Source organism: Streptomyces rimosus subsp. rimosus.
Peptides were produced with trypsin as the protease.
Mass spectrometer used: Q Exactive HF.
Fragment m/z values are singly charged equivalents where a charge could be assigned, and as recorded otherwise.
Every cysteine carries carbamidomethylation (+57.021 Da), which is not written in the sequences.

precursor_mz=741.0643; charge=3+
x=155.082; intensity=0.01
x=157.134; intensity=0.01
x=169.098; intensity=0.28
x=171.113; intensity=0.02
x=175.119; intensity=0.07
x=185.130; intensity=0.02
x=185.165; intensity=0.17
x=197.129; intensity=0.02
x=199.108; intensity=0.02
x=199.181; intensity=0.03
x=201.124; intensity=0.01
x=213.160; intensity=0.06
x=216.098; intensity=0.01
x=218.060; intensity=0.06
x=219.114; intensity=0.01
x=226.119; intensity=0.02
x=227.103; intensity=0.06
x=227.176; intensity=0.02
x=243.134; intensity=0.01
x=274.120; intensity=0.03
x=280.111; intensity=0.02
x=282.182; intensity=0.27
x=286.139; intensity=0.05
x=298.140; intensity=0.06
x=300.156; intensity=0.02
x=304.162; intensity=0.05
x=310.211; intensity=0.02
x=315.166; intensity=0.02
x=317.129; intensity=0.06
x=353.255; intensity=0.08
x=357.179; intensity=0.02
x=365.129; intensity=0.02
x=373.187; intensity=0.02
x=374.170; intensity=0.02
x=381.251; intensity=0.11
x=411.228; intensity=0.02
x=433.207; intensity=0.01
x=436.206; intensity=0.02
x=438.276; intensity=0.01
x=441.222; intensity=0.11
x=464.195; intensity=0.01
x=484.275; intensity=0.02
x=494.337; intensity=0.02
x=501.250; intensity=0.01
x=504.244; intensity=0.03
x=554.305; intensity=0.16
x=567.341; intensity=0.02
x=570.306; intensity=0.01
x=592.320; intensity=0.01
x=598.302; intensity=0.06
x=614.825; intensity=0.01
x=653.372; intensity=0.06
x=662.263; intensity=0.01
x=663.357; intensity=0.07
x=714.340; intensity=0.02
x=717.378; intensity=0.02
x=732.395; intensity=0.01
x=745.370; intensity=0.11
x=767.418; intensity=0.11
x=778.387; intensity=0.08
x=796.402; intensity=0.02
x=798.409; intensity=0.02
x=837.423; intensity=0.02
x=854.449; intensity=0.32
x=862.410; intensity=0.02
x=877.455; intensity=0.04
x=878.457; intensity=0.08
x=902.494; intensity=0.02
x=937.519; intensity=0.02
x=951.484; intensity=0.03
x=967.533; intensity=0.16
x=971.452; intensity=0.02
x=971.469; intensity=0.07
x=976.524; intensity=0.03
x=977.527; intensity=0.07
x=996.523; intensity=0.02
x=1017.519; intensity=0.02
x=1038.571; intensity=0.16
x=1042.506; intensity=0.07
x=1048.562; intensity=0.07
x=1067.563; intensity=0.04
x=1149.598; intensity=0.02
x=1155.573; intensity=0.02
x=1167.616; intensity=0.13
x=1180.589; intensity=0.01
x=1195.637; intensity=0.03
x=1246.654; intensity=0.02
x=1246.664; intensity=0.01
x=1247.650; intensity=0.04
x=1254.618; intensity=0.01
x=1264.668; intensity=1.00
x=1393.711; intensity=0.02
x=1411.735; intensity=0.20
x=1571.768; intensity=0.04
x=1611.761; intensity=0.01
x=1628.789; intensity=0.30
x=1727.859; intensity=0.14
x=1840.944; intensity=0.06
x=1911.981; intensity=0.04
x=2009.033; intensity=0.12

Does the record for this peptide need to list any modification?
No, none.

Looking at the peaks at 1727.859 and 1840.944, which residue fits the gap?
Measured gap 113.085 versus residue mass 113.084: a match to leucine or isoleucine (L/I).

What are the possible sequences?
1. VLPALVGCFPEALSNVLHER - 99%

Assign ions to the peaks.
1264.668 y(11)
854.449 y(7)
1628.789 y(14)
169.098 internal PA
282.182 internal LPA
1411.735 y(12)
185.165 a(2)
967.533 y(8)
1038.571 y(9)
554.305 y(4)
1727.859 y(15)
1167.616 y(10)
2009.033 y(18)
767.418 y(6)
441.222 y(3)
381.251 b(4)
353.255 a(4)
175.119 y(1)
1840.944 y(16)
213.160 b(2)
653.372 y(5)
227.103 internal PE
298.140 internal PEA
317.129 internal VGC
218.060 internal GC
598.302 internal PALVGC
304.162 y(2)
1571.768 y(13)
1247.650 y(11)-NH3
1911.981 y(17)
365.129 internal GCF
1246.654 y(11)-H2O
315.166 internal LSN
185.130 internal AL
494.337 b(5)
1149.598 y(10)-H2O
310.211 b(3)
199.108 internal PE-CO
374.170 internal FPE
484.275 y(8)++
837.423 y(7)-NH3
411.228 internal PEAL
1611.761 y(14)-NH3
201.124 internal LS
157.134 internal AL-CO
464.195 internal VGCF

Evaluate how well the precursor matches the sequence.
Theory gives m/z 741.0648; the error is then -0.6 ppm.